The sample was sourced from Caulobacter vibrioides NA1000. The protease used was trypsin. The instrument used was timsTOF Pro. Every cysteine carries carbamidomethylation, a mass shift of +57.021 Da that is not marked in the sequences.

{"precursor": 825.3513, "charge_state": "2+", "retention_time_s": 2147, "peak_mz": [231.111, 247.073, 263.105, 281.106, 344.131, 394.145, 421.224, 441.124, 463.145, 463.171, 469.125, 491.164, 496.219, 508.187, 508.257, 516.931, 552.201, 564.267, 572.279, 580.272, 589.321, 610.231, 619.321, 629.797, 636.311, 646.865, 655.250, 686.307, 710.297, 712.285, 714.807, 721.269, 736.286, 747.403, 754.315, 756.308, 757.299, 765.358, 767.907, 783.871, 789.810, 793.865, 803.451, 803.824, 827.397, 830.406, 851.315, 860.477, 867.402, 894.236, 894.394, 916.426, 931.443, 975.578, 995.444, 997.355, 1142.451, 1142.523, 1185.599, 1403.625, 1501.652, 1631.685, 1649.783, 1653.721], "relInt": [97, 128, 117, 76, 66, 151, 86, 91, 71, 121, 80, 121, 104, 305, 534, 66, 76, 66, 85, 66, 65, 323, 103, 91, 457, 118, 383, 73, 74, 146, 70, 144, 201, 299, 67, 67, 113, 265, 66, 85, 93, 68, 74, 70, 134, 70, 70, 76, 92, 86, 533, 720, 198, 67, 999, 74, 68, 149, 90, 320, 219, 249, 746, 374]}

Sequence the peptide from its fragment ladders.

With m/z 825.3513 and charge 2+, the precursor has a neutral mass of 1648.688 Da.

y series from the C-terminal end, starting value H2O + H+ (19.018):
y ion 421.224: +402.206 = an unresolved gap
y ion 508.257: +87.033 = S
y ion 636.311: +128.054 = Q
y ion 765.358: +129.047 = E
y ion 894.394: +129.036 = E
y ion 995.444: +101.050 = T
y ion 1142.523: +147.079 = F
y ion 1403.625: +261.102 = maybe F + N; order not shown
Last y ion to MH+: 246.07 = maybe D + M; order not shown

b-ion series, N-terminus onward, starting at 1.007 (a proton):
b2 247.073: +246.066 = maybe D + M; order not shown
b3 394.145: +147.072 = F
b4 508.187: +114.042 = N
b5 655.250: +147.063 = F
b6 756.308: +101.058 = T
b ion 1142.451: +386.143 = an unresolved gap

So far the sequence reads [gap 246.066]FNFTEEQS[gap 402.206], with masses in place of the unread parts.

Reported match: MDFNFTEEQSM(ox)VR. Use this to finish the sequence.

246.066: MD, 246.067 by calculation
402.206: M(ox)VR, 402.205 by calculation
Whole peptide: calculated 1648.686 Da, measured 1648.688.

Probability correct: 99%
Peak annotations: [(247.07, "b2"), (263.11, "int DF"), (394.15, "b3"), (421.22, "y3"), (491.16, "b4-NH3"), (508.19, "b4"), (508.26, "y4"), (636.31, "y5"), (655.25, "b5"), (756.31, "b6"), (765.36, "y6"), (830.41, "y7-CH4SO"), (894.39, "y7"), (931.44, "y8-CH4SO"), (995.44, "y8"), (997.36, "b8-NH3"), (1142.45, "b9"), (1142.52, "y9"), (1403.63, "y11"), (1501.65, "y12-NH3")]